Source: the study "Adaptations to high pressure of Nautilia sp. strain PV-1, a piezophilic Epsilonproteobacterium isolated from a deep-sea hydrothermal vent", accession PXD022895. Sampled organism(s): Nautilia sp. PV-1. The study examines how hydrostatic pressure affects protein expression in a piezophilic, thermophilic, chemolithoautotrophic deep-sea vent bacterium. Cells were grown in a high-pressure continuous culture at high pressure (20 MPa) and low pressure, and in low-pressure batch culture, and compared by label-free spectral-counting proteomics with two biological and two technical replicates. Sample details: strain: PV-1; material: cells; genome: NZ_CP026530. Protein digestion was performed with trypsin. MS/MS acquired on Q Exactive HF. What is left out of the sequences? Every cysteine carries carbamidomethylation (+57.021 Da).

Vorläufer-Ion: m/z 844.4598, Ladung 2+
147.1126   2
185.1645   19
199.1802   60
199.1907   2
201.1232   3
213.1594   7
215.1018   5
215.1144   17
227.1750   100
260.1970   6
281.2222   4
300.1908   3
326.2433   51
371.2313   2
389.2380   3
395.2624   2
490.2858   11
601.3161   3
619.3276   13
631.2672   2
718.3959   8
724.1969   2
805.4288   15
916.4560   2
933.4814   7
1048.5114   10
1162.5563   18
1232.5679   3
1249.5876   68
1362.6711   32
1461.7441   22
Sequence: not identified
Observed mass: 1686.905 Da